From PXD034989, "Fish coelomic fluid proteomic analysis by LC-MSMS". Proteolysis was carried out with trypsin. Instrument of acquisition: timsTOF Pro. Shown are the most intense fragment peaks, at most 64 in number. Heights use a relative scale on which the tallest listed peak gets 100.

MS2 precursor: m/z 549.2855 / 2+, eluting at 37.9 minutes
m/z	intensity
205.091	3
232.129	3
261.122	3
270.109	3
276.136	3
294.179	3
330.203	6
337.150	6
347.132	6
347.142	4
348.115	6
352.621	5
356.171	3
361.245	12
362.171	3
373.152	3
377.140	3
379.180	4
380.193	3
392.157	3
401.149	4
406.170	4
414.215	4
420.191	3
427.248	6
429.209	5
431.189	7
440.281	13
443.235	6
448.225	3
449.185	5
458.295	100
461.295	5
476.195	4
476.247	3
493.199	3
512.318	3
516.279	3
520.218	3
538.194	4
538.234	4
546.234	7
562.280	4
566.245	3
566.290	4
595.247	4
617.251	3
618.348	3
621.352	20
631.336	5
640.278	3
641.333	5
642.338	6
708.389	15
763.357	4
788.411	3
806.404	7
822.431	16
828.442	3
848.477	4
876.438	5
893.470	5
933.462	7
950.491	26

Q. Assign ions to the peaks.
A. 361.25 [y3 +TLK], 458.30 [y4 +P], 621.35 [y5 +Y], 708.39 [y6 +S], 822.43 [y7 +N], 893.47 [y8 +A], 950.49 [y9 +G], 276.14 [b3 +FGA], 640.28 [b6 +NSY], 440.28 [y4-H2O], 876.44 [y8-NH3], 373.15 [b4-NH3], 261.12 [YP internal], 362.17 [YPT internal]

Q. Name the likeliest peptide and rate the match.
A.
- FGANSYPTLK: near certain

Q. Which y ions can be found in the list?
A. y3, y4, y5, y6, y7, y8 and y9.